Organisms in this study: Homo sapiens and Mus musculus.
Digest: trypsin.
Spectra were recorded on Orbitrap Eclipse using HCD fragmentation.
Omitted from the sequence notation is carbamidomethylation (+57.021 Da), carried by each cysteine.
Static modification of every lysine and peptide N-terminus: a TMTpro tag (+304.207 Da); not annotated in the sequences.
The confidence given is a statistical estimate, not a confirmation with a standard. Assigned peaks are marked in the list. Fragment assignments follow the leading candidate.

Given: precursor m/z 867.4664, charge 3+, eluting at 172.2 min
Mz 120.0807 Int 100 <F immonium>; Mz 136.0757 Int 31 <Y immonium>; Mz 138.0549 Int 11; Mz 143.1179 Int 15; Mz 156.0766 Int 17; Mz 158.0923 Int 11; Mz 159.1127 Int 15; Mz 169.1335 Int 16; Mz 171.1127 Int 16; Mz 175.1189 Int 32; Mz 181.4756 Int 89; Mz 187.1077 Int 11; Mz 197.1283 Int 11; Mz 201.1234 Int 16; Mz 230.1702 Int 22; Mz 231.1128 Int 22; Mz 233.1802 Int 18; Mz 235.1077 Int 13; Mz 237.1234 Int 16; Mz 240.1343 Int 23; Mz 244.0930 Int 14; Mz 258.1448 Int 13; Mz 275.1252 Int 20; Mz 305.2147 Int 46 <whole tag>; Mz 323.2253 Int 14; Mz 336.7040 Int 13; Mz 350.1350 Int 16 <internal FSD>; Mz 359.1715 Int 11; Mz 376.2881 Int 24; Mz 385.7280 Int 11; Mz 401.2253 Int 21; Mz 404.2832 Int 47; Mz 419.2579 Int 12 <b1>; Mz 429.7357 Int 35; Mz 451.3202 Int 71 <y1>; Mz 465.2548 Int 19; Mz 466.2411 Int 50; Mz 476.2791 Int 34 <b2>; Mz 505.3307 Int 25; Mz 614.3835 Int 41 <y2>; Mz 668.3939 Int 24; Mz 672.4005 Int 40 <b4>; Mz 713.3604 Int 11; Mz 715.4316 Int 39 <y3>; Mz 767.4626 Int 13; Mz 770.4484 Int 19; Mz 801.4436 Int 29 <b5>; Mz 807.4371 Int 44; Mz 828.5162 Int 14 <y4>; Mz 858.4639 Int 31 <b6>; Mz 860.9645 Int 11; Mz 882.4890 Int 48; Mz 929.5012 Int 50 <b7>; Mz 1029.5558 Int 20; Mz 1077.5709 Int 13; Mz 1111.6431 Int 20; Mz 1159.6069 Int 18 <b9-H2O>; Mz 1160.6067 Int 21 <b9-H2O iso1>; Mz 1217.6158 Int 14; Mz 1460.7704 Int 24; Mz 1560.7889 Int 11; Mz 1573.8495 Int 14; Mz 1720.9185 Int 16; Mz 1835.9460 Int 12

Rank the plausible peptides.
- NGPVEGAFTVFSDFLTYK: 99%